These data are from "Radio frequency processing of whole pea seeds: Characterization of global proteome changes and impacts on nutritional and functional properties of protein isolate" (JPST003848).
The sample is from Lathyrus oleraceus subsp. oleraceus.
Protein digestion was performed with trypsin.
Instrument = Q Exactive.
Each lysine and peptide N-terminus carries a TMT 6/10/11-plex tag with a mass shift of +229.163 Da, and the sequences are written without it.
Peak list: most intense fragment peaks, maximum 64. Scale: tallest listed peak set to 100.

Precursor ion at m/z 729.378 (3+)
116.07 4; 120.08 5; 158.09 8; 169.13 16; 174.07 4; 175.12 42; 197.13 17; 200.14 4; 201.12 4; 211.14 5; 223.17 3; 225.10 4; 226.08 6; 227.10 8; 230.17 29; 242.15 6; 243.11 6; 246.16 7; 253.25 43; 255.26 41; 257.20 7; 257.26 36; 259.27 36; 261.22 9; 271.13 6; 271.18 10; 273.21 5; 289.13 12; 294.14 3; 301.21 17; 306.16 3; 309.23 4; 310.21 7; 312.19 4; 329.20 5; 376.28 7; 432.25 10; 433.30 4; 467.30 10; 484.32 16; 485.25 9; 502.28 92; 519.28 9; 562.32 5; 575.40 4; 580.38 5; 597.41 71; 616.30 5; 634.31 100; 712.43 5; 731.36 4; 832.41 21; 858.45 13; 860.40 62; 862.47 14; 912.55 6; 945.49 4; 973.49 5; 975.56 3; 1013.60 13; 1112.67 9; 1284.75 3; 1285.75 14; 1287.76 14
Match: AMSDPEIQNILQDPVMR
Est. probability: 99%
Chemical formula: C90[13C]4H157N24[15N]O30S2; Explained intensity: 52%; Backbone bonds with an ion: 11 of 16; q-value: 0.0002; Source protein: Hsp70-Hsp90 organizing protein 2 (KIW84_025240, A0A9D4YIN8); Order not fixed by the main ion series: Q8-I10, L11-D13, P14-V15
Peak annotations: 158.09 y(1)-NH3, 169.13 int(PV-CO), 175.12 y(1), 197.13 int(PV), 227.10 int(PE), 230.17 whole tag, 242.15 int(IQ), 243.11 int(QN), 273.21 a(1), 289.13 y(2)-NH3, 301.21 b(1), 306.16 y(2), 432.25 b(2), 485.25 y(4)-NH3, 502.28 y(4), 519.28 b(3), 634.31 b(4), 731.36 b(5), 832.41 a(6), 858.45 y(7), 860.40 b(6), 945.49 a(7), 973.49 b(7)